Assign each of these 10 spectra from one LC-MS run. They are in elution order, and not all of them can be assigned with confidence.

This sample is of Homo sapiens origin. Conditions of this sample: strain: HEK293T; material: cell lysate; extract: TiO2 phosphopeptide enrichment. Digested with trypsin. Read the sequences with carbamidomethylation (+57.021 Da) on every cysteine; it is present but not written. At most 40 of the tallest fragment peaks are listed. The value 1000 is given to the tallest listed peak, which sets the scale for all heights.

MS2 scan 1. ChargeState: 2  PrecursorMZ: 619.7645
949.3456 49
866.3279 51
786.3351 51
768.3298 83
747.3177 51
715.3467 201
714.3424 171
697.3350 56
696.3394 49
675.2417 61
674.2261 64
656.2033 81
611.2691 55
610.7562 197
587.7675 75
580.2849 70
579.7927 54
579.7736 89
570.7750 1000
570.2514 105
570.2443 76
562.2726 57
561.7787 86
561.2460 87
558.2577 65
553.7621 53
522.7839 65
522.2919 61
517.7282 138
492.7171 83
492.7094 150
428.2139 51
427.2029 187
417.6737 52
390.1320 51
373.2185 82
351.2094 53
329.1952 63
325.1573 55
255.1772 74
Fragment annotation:
* 373.2185 = y3 +TPR
* 714.3424 = y6 +PED
* 696.3394 = y6-H2O
* 492.7171 = y10-H3PO4++
* 427.2029 = b5-H3PO4
* 768.3298 = b8-H3PO4
* 949.3456 = b9-H2O
* 570.7750 = precursor-H3PO4++
* 610.7562 = precursor-H2O++
Best match: RGSGS(ph)PEDTPR (0.85) / RGS(ph)GSPEDTPR (0.05)
The peaks do not settle the modification site.
Molecular formula: C45H76N17O22P | Mass error: +4.5 ppm | Matched intensity: 45% | Taxon: Homo sapiens | Residues the ladder does not order: R1-S5, P6-D8, T9-R11

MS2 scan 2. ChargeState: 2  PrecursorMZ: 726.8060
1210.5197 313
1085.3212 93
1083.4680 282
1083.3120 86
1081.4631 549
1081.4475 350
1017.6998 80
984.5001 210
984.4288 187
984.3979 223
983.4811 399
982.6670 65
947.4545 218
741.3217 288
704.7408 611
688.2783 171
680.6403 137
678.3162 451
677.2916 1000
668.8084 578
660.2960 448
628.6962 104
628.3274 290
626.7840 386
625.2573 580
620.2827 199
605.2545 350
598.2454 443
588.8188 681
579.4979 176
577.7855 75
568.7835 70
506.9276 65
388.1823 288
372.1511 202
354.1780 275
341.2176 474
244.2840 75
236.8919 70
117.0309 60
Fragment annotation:
* 741.3217 = y6
* 984.3979 = y8 +EN
* 1081.4631 = y9 +P
* 605.2545 = y10++ +Q
* 372.1511 = b3 +ENQ
* 598.2454 = b5 +PE
* 983.4811 = y9-H3PO4
Best match: ENQPENSQTPT(ph)K (0.55) / ENQPENSQT(ph)PTK (0.25) / ENQPENS(ph)QTPTK (0.05)
The peaks do not settle the modification site.
Taxon: Homo sapiens

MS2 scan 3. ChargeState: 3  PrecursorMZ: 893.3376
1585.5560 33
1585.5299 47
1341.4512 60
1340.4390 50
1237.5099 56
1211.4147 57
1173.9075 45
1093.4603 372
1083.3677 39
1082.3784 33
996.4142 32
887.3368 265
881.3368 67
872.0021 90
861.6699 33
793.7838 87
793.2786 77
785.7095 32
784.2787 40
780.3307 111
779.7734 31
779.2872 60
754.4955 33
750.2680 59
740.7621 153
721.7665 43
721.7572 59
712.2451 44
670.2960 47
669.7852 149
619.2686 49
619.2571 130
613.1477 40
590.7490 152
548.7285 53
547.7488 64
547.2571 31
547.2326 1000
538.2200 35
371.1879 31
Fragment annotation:
* 780.3307 = y7
* 996.4142 = y9 +SE
* 1093.4603 = y10 +P
* 547.2326 = y10++
* 590.7490 = y11++ +S
* 1237.5099 = y12 +G
* 619.2571 = y12++
* 669.7852 = y13++ +T
* 371.1879 = b3 +LQE
* 1082.3784 = b10
* 1211.4147 = b11 +E
* 1340.4390 = b12 +E
* 1585.5560 = b15 +TGS
* 538.2200 = y10-H2O++
* 872.0021 = precursor-CH4SO+++
* 887.3368 = precursor-H2O+++
* 1341.4512 = b12 isotope
Best match: LQEEGGGS(ph)DEEETGSPSEDGM(ox)QSAR (0.90)
Molecular formula: C99H157N30O53PS | Mass error: -2.3 ppm | Matched intensity: 68% | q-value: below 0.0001 | Taxon: Homo sapiens | Residues the ladder does not order: L1-E3, E4-E10, S17-E18, D19-R25

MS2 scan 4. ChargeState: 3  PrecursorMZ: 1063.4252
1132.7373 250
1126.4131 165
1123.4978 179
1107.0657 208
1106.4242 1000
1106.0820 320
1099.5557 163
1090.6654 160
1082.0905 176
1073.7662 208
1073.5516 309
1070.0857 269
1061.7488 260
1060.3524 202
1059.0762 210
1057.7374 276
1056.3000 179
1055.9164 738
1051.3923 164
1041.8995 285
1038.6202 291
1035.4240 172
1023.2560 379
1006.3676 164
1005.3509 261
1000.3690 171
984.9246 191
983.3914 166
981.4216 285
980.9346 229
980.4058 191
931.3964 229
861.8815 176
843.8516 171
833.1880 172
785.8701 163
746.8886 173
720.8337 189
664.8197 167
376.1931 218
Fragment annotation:
* 376.1931 = y4
* 1057.7374 = precursor-NH3+++
Best match: GSQGGGGGGSSSSSVVSSGGDEGYGTGGGGSS(ph)ATSGGR (0.30) / GSQGGGGGGSSSSSVVSSGGDEGYGTGGGGS(ph)SATSGGR (0.15) / GSQGGGGGGSSSSSVVSSGGDEGYGTGGGGSSAT(ph)SGGR (0.05) / anything else (0.50)
The peaks do not settle the modification site.

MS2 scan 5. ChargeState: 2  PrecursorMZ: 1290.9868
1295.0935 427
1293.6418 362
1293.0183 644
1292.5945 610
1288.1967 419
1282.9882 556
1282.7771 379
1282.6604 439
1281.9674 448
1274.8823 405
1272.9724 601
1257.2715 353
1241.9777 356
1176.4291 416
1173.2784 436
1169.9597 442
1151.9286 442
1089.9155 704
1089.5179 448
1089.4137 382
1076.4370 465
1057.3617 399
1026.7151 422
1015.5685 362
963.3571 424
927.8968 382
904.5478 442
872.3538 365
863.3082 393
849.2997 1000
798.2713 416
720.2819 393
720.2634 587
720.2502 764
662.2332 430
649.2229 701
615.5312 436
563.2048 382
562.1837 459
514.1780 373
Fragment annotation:
* 562.1837 = y4
* 649.2229 = y5 +S
* 720.2634 = y6 +A
* 849.2997 = y7 +E
* 1076.4370 = y9 +NL
* 1089.9155 = y18++
* 514.1780 = b5-H2O
* 1241.9777 = precursor-H3PO4++
* 1281.9674 = precursor-H2O++
Best match: TEGDEEAEEEQEENLEASGDY(ph)K (0.90)
Molecular formula: C100H150N25O53P | Mass error: +1.6 ppm | Matched intensity: 27% | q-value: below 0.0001 | Taxon: Homo sapiens | Residues the ladder does not order: T1-D4, E5-E13, N14-L15, G19-K22

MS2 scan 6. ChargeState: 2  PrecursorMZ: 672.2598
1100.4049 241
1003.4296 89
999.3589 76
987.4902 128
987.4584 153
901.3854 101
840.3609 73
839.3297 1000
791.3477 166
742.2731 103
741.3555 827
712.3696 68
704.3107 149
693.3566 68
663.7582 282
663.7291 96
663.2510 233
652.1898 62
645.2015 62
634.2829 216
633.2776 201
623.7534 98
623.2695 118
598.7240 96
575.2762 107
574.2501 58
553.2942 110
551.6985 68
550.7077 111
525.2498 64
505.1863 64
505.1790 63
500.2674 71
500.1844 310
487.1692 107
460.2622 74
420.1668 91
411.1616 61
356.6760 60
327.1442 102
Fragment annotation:
* 575.2762 = y5
* 742.2731 = y6 +S(ph)
* 839.3297 = y7 +P
* 420.1668 = y7++
* 999.3589 = y8 +C
* 500.1844 = y8++
* 1100.4049 = y9 +T
* 550.7077 = y9++
* 505.1863 = b4
* 741.3555 = y7-H3PO4
* 411.1616 = y7-H2O++
* 901.3854 = y8-H3PO4
* 327.1442 = b3-H2O
* 623.2695 = precursor-H3PO4++
* 663.2510 = precursor-H2O++
* 663.7582 = precursor-H2O++ isotope
Best match: GWTCPS(ph)PDSTR (0.95)
Molecular formula: C52H79N16O22PS | Mass error: +2.8 ppm | Matched intensity: 61% | Taxon: Homo sapiens | Residues the ladder does not order: G1-W2, P7-R11

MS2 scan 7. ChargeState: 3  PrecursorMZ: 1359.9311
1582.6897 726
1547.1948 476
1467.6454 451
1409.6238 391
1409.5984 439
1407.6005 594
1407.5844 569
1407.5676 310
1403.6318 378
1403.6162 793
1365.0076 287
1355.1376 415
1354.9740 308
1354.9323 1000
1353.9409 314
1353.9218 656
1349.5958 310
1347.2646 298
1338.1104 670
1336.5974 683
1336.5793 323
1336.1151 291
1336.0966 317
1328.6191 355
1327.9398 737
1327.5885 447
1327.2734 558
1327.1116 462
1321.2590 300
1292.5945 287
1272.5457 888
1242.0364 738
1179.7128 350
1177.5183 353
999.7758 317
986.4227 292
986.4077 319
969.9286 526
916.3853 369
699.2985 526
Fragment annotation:
* 1407.6005 = y12
* 969.9286 = y17++
* 1177.5183 = y21++
* 1403.6318 = y25++
* 1467.6454 = y26++ +Q
* 699.2985 = b6
* 986.4227 = b9 +SEA
* 1272.5457 = b12 +GTQ
* 1327.2734 = precursor-H3PO4+++
* 1353.9218 = precursor-H2O+++
Best match: NVQQDNSEAGTQPQVQTDAQQTSQSPPS(ph)PELTSEENK (0.30) / NVQQDNSEAGTQPQVQTDAQQTSQSPPSPELTS(ph)EENK (0.15) / NVQQDNSEAGTQPQVQTDAQQTSQSPPSPELT(ph)SEENK (0.10) / anything else (0.45)
The peaks do not settle the modification site.

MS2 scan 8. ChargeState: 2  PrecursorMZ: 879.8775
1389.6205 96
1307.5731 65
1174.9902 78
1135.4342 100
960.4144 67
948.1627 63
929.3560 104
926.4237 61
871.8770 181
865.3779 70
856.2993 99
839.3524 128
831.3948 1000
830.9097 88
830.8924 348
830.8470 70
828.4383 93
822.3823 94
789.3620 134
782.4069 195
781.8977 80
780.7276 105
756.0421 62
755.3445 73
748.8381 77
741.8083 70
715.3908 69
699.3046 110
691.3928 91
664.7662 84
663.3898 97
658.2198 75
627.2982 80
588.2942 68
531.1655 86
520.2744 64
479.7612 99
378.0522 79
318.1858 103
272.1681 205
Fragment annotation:
* 272.1681 = y2 +PR
* 741.8083 = y12++
* 789.3620 = y7-H3PO4
* 926.4237 = y8-H3PO4
* 1135.4342 = y9-H2O
* 588.2942 = b5-H2O
* 1389.6205 = b12-H3PO4
* 830.8924 = precursor-H3PO4++
Best match: IYLESEHGS(ph)PLT(ph)PR (0.90)
Molecular formula: C71H113N19O29P2 | Mass error: -1.3 ppm | Matched intensity: 22% | Taxon: Homo sapiens | Residues the ladder does not order: I1-Y2, L3-T12, P13-R14

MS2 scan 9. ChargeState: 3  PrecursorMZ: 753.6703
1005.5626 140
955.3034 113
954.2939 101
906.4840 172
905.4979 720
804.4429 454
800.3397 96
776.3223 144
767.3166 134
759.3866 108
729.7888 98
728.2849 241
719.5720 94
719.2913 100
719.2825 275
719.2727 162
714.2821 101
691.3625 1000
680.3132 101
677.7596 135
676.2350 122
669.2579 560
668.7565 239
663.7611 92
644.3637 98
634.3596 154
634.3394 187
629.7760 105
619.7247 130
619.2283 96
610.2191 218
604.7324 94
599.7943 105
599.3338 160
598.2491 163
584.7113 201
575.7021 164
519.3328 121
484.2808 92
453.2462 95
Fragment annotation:
* 634.3394 = y6
* 691.3625 = y7 +G
* 804.4429 = y8 +L
* 905.4979 = y9 +T
* 453.2462 = y9++
* 954.2939 = b9
* 584.7113 = b11++ +IT
* 677.7596 = b13++ +SV
* 728.2849 = b14++ +T
* 644.3637 = y13-H2O++
* 575.7021 = b11-H2O++
* 619.2283 = b12-H2O++
* 668.7565 = b13-H2O++
* 719.2825 = b14-H2O++
* 619.7247 = b12-H2O++ isotope
* 955.3034 = b9 isotope
Best match: S(ph)SSHDSGTDITSVTLGDTTAVK (0.25) / SSSHDS(ph)GTDITSVTLGDTTAVK (0.20) / SSS(ph)HDSGTDITSVTLGDTTAVK (0.15) / SS(ph)SHDSGTDITSVTLGDTTAVK (0.15) / anything else (0.25)
The peaks do not settle the modification site.

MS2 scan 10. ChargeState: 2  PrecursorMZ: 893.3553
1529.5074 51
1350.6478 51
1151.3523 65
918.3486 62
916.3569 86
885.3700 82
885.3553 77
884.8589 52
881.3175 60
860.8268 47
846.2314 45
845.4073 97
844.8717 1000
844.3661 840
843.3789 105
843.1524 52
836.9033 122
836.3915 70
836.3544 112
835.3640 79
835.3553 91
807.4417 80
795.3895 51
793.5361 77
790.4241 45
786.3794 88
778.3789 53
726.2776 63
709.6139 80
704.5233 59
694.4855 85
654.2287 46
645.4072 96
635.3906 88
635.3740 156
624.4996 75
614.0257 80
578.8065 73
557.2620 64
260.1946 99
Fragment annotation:
* 260.1946 = y2 +LK
* 635.3740 = y5 +FLD
* 654.2287 = b5
* 1151.3523 = b10
* 881.3175 = b8-H3PO4
* 844.3661 = precursor-H3PO4++
* 884.8589 = precursor-NH3++
* 844.8717 = precursor-H3PO4++ isotope
* 885.3553 = precursor-NH3++ isotope
Best match: RNS(ph)SEAS(ph)SGDFLDLK (0.20) / RNS(ph)SEASS(ph)GDFLDLK (0.20) / RNSS(ph)EAS(ph)SGDFLDLK (0.20) / RNSS(ph)EASS(ph)GDFLDLK (0.20) / anything else (0.20)
The peaks do not settle the modification site.